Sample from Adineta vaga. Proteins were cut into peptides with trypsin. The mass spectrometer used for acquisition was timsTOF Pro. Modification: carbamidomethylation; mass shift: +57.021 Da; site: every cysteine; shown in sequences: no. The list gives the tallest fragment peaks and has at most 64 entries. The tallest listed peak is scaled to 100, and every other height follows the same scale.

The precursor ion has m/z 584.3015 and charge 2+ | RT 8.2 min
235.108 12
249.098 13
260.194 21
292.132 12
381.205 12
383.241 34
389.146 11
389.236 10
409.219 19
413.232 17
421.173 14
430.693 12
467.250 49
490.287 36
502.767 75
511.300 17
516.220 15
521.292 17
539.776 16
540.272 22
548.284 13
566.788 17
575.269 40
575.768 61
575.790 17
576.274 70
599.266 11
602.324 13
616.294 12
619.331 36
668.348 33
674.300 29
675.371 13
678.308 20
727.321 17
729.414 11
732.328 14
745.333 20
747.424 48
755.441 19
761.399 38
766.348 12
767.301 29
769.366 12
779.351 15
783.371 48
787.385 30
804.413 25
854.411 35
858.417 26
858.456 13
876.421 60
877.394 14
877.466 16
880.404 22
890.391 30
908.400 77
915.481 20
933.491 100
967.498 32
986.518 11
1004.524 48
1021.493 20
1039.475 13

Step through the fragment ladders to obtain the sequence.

The precursor ion (m/z 584.3015, charge 2+) has a neutral mass of 1166.588 Da.

From the C-terminus, the y series, with water plus one proton (19.018) as its origin:
y2 260.194: +241.176 = a gap that fits K + L/I (order open)
y3 389.236: +129.042 = E
y4 490.287: +101.051 = T
y5 619.331: +129.044 = E
y6 747.424: +128.093 = K
y 933.491: +186.067 = a gap that fits W, or A + D, or E + G (order open)
y 1004.524: +71.033 = A
Subtract the last y ion from the whole peptide (MH+): 163.07 = Y

b ladder, starting at 1.007 for a proton, read from the N-terminus:
b2 235.108: +234.101 = a gap that fits A + Y, or F + S, or H + P (order open)
b3 292.132: +57.024 = G
b4 421.173: +129.041 = E
b6 678.308: +257.135 = a gap that fits A + W, or E + K, or R + T (order open)
b7 779.351: +101.043 = T
b8 908.400: +129.049 = E
b9 1021.493: +113.093 = L/I
Between the last b ion and the whole peptide (MH+ - H2O): 128.09 = K

Record: peptide YAGEKETEIK, matched; mass 1166.582 Da, calculated. Note that the steps do not separate L from I.

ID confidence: almost certain
Identified fragments:
933.491 y8
908.400 b8
502.767 y9²⁺
467.250 y8²⁺
1004.524 y9
747.424 y6
619.331 y5
490.287 y4
890.391 b8-H2O
880.404 a8
260.194 y2
678.308 b6
1021.493 b9
915.481 y8-H2O
575.790 parent-NH3²⁺
779.351 b7
421.173 b4
858.456 y7-H2O
235.108 b2
292.132 b3
986.518 y9-H2O
729.414 y6-H2O
389.236 y3